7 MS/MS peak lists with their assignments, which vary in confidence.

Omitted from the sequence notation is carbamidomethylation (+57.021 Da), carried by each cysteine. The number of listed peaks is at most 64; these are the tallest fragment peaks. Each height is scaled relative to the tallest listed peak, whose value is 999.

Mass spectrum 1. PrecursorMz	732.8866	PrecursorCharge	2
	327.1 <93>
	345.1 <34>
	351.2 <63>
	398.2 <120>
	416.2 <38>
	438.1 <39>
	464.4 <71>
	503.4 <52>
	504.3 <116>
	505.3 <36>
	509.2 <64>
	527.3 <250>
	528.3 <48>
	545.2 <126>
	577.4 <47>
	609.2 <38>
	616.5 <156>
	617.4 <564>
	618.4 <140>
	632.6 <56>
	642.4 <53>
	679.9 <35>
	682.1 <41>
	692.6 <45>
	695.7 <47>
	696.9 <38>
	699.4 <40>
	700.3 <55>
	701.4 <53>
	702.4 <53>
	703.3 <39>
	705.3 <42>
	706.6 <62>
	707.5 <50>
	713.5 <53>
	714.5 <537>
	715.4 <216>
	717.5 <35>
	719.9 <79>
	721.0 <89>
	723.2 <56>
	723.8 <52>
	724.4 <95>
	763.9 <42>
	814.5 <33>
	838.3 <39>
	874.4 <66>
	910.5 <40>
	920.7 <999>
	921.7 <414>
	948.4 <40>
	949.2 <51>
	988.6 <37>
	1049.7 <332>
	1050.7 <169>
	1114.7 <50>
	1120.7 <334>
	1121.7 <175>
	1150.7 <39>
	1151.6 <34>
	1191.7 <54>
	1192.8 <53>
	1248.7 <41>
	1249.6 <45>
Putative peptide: TN[Deamidated]GAAEPVFLLFGK (prob. 95%)
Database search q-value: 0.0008 | Observed mass: 1463.759 Da
Matched peaks: y8 920.7, y8 M+1 921.7, y10 1120.7, y9 1049.7, b6-H2O 527.3, y10 M+1 1121.7, y9 M+1 1050.7, b6 545.2, b5-H2O 398.2, b4-H2O 327.1, y4 464.4, y3 351.2, y6-H2O 706.6, y11 1191.7, b7 642.4, b11 1114.7, y5 577.4, y12 1248.7, b5 416.2

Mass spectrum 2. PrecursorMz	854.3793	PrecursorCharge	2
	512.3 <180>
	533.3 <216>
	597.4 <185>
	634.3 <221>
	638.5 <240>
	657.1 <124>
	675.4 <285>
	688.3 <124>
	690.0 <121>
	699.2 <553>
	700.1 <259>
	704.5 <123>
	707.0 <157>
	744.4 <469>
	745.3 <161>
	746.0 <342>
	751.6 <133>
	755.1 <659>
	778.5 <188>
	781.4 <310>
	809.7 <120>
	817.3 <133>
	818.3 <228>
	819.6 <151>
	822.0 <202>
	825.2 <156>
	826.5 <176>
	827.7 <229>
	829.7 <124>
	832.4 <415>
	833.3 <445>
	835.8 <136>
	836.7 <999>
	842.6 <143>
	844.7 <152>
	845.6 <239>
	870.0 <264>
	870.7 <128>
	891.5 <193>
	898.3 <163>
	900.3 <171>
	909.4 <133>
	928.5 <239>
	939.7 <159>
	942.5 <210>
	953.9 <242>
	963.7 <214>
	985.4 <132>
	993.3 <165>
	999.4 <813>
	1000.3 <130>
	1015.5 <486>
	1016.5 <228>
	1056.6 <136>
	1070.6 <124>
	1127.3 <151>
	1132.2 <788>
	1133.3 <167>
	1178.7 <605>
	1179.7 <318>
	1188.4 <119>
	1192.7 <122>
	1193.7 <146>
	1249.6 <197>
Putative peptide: AGATGTAYSFFTN[Deamidated]GDAR (prob. 90%)
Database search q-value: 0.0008 | Observed mass: 1706.744 Da
Matched peaks: y14++ 755.1, y10 1178.7, y9 1015.5, y10 M+1 1179.7, y7 781.4, b8-H2O 675.4, y8 928.5, parent-H2O++ 845.6, y9 M+1 1016.5, y6 634.3, y5 533.3, y11 1249.6, b7-H2O 512.3, b11-H2O 1056.6, y13++ 704.5

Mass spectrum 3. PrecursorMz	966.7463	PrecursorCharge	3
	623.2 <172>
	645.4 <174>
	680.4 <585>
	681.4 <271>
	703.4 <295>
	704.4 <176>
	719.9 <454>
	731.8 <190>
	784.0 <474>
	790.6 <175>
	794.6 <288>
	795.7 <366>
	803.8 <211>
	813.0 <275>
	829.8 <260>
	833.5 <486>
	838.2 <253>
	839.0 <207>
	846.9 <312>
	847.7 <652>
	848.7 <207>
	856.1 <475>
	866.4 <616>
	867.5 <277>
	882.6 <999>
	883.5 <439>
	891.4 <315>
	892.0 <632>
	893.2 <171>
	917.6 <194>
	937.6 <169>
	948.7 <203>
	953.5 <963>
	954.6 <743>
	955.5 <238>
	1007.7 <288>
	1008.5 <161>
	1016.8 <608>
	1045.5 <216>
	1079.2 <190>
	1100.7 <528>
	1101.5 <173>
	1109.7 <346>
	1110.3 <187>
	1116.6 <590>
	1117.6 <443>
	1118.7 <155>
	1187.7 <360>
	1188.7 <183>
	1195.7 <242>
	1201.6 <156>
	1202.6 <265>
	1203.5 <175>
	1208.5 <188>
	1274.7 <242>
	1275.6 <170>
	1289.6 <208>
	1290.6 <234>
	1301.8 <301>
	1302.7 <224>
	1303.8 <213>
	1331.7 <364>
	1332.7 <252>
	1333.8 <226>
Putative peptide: IAAGHNHCLAYDDQGSAYSWGNGGYGR with an M+1 precursor (prob. 85%)
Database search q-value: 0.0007 | Observed mass: 2897.217 Da (M+1 peak)
Matched peaks: y9 953.5, y9 M+1 954.6, y8 866.4, b19++ 1016.8, y10 1116.6, y7 680.4, b16++ 856.1, b14++ 784.0, b13++ 719.9, y10 M+1 1117.6, y13 1331.7, y11 1187.7, b20++ 1109.7, b17++ 891.4, y8 M+1 867.5, y7 M+1 681.4, y13 M+1 1332.7, y12 1274.7, b10 1045.5, y11 M+1 1188.7, y12 M+1 1275.6

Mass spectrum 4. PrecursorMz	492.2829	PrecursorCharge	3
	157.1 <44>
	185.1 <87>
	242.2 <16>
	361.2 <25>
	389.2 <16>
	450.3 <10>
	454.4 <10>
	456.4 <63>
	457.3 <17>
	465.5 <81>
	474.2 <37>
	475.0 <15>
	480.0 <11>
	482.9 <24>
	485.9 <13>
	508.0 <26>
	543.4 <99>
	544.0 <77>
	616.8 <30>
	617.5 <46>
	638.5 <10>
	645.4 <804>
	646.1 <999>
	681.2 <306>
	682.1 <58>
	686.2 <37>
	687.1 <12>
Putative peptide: LAGFADRLEAAVLK with an M+1 precursor (prob. 90%)
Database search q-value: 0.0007 | Observed mass: 1473.827 Da (M+1 peak)
Matched peaks: y12++ 645.4, y13++ 681.2, y10++ 543.4, b2 185.1, a2 157.1, y11++ 616.8, y9++ 508.0, a4 361.2

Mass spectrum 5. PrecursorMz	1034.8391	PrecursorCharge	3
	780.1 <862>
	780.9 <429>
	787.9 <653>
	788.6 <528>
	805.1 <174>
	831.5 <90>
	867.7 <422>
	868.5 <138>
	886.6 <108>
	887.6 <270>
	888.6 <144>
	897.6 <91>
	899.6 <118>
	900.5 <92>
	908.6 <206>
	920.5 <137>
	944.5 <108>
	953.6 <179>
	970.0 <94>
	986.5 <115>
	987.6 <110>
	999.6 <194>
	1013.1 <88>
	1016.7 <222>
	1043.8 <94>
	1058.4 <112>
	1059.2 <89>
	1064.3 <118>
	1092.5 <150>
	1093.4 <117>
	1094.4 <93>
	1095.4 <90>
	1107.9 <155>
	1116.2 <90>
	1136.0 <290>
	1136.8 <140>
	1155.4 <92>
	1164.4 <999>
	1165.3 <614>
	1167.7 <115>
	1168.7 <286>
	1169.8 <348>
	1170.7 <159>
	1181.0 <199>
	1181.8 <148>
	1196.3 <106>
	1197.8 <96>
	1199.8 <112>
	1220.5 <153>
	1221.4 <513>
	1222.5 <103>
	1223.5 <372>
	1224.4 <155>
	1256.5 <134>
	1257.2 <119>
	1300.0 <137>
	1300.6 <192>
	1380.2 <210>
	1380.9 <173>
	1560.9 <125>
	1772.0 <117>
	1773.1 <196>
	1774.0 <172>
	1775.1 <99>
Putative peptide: DQVCSALGSVPVHEVDAHNVVPVWAASEK with an M+2 precursor (prob. 75%) / DQVCSALGSVPVHEVDAHN[Deamidated]VVPVWAASEK with an M+1 precursor (prob. 15%)
The extra dalton could be deamidation or an isotope peak.
Observed mass: 3101.495 Da (M+2 peak)
Matched peaks for the leading candidate: y22++ 1164.4, y21++ 1136.0, y8 887.6, y26++ 1380.2, b19-H2O++ or b10-H2O 999.6, b21++ 1107.9, y23++ 1220.5, y20++ 1092.5, y8 M+1 888.6, y25++ 1300.0, y26+++ 920.5, y24++ 1256.5, y9 986.5, b20++ 1058.4, y11 1199.8, y17++ 944.5, b8 831.5

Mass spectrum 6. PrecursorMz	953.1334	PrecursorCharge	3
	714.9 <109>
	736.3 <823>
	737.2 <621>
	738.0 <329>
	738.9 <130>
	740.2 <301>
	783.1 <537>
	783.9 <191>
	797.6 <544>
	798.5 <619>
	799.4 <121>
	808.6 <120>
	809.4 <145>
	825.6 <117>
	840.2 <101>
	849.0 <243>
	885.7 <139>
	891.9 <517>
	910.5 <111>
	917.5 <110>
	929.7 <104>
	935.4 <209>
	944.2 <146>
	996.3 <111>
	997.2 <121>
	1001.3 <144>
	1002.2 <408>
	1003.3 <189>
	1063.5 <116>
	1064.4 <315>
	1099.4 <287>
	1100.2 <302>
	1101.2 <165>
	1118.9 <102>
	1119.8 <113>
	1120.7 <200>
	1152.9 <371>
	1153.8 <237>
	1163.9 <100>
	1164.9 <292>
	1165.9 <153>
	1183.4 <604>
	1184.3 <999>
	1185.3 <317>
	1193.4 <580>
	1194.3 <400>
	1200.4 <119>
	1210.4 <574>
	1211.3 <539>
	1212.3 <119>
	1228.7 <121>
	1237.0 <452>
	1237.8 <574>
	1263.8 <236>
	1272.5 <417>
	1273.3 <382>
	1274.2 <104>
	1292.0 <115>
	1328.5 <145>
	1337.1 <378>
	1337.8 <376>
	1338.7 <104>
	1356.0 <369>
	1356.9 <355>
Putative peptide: ALEASGMAYTIVRPGGMERPTDDYKK with an M+1 precursor (prob. 99%)
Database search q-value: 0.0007 | Observed mass: 2856.378 Da (M+1 peak)
Matched peaks: y21++ 1193.4, b23++ 1210.4, y22++ 1237.0, y23++ 1272.5, y24++ 1337.1, b22++ 1152.9, b25++ 1356.0, y20++ 1164.9, y19++ 1099.4, y14++ 825.6, y18++ 1063.5, b24++ 1292.0, b19++ 996.3

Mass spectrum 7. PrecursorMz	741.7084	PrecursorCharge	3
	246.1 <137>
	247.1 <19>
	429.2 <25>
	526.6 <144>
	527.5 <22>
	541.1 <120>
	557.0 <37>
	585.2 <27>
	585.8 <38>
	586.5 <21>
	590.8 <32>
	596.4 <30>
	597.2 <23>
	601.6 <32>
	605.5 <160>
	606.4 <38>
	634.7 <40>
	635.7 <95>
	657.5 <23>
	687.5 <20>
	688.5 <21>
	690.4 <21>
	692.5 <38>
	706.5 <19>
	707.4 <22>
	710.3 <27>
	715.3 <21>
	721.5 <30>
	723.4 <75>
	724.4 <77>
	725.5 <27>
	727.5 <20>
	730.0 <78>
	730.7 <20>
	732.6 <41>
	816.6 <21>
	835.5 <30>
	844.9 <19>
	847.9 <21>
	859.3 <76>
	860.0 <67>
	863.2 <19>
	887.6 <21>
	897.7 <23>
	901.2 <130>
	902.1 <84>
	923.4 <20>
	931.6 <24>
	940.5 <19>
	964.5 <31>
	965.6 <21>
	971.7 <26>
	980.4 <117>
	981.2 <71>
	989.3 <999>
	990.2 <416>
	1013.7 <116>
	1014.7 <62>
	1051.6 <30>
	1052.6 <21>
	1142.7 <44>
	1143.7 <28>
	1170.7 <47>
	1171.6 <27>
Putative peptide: unassigned
Observed mass: 2222.103 Da

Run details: This sample is of Chlamydomonas reinhardtii origin. Experimental condition: run type: fraction series; strain: UTEX 2337 (cell wall-less); material: whole cells; extract: nuclear extract (CelLytic PN kit); method: size exclusion fractionation (BioSep-SEC-s4000), Orbitrap Fusion; fraction: 34. The protease used was trypsin. The fragment scans are low resolution (about ±0.5 m/z).